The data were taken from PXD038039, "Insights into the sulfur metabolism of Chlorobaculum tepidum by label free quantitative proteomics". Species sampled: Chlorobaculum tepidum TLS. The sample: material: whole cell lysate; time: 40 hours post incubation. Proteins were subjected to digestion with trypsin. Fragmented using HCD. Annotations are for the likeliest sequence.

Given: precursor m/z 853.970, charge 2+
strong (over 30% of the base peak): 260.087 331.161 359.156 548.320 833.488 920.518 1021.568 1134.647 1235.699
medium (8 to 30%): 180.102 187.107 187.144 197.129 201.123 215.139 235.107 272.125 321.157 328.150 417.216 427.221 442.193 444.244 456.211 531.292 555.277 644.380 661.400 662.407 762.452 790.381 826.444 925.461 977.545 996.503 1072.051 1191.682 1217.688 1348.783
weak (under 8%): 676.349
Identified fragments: 548.320 y4 | 661.400 y5 +L | 762.452 y6 +T | 833.488 y7 +A | 920.518 y8 +S | 1021.568 y9 +T | 1134.647 y10 +L | 1235.699 y11 +T | 1348.783 y12 +I | 260.087 b3 +SGD | 359.156 b4 +V | 321.157 y2-NH3 | 531.292 y4-NH3 | 644.380 y5-NH3 | 1217.688 y11-H2O | 555.277 b6-H2O | 331.161 a4 | 187.144 internal-IT-CO | 197.129 internal-IT-H2O | 215.139 internal-IT | 272.125 internal-GDV
First choice: SGDVITLTSATLPLYR (confident)
Calculated monoisotopic mass: 1705.9251 Da
Backbone bonds with an ion: 10 of 15
Protein's organism: Chlorobaculum tepidum
Residues the ladder does not order: S1-D3, P13-R16